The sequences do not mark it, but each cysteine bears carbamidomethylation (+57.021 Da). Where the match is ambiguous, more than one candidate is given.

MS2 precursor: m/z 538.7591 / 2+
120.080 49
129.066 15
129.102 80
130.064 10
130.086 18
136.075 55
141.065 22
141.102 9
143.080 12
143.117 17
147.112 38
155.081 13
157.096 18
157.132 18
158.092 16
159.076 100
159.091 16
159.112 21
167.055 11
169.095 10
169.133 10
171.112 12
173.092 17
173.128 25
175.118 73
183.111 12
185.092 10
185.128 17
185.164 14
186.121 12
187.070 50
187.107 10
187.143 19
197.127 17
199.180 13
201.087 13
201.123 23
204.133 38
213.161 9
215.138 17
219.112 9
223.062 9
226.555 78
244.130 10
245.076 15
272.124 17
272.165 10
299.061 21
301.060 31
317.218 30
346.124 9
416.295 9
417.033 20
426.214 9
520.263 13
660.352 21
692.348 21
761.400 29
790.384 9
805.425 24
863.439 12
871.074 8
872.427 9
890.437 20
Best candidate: DAETDEVLGK, firm, 99%
Mods: none; Error: +0.3 ppm; Intensity explained: 33%; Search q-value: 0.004; Measured neutral mass: 1075.504 Da
Peak labels:
159.076 → a2
129.102 → y1-H2O
187.070 → b2
204.133 → y2
147.112 → y1
317.218 → y3
761.400 → y7
660.352 → y6
890.437 → y8
130.086 → y1-NH3
186.121 → y2-H2O
187.107 → y2-NH3
346.124 → ETD internal
872.427 → y8-H2O

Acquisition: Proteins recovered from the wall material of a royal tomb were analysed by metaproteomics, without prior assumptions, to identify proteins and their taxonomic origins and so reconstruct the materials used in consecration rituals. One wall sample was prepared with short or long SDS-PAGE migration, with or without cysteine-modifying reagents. Recorded for this sample: material: tomb wall material. Digestion protease: trypsin. Spectra were acquired on Orbitrap Exploris 480.